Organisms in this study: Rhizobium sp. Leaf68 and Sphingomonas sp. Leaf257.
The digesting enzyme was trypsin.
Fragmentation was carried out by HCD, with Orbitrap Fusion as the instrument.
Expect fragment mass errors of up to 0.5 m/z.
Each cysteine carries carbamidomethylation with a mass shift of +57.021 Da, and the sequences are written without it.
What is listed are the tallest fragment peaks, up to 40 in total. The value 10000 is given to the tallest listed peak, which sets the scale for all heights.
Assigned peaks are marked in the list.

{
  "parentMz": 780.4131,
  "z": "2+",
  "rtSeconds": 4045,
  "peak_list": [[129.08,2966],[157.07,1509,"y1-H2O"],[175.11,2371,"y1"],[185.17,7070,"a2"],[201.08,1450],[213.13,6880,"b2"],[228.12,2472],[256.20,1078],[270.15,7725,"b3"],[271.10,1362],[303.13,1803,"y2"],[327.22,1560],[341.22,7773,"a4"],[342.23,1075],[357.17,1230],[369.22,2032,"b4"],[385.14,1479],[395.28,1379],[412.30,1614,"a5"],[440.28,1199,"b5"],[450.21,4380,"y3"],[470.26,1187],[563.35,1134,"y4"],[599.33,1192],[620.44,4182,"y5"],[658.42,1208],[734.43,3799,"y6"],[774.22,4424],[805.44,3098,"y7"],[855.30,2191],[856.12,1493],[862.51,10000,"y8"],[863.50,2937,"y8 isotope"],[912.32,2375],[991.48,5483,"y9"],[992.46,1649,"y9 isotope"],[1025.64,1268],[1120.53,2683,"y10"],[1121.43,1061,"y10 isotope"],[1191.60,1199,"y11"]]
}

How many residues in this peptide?
Peptide length = 15 residues.

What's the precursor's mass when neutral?
1558.812 Da = 2 × (m/z − 1.00728).

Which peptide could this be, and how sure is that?
LVGVAEEGANGLFQR
Assignment confidence: 0.99
Alternatives: -

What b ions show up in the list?
b2, b3, b4 and b5.

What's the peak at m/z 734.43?
m/z 734.43, ion y6, the last 6 residues (NGLFQR), charge 1+.

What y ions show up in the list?
y1, y2, y3, y4, y5, y6, y7, y8, y9, y10 and y11.

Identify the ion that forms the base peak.
The peak at m/z 862.51 is y8: the last 8 residues (GANGLFQR), charge 1+.